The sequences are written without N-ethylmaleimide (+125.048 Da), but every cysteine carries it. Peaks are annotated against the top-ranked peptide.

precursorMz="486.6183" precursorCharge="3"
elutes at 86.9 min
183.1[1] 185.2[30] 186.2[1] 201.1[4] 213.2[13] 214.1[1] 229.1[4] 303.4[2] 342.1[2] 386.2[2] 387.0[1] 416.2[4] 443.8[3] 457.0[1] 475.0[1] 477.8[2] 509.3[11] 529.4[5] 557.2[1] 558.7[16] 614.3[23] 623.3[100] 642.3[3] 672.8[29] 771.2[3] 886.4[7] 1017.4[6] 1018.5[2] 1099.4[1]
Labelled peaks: y10++ (623.3), a2 (185.2), y11++ (672.8), y10-H2O++ (614.3), y9++ (558.7), b2 (213.2), y8++ (509.3), y7 (886.4), y8 (1017.4), y4 (529.4), y3 (416.2), y5 (642.3), y7++ (443.8), b3 (342.1), y8 13C (1018.5)
Top candidate: LVEVMDELLLRK, probability 99%
Modified residues: none; Chemical formula: C65H116N16O19S; Matched intensity: 91%; Cleavages seen: 8 of 11

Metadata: Enzyme: trypsin. Spectra were recorded on Orbitrap Fusion Lumos using HCD fragmentation. Expect fragment mass errors of up to 0.5 m/z.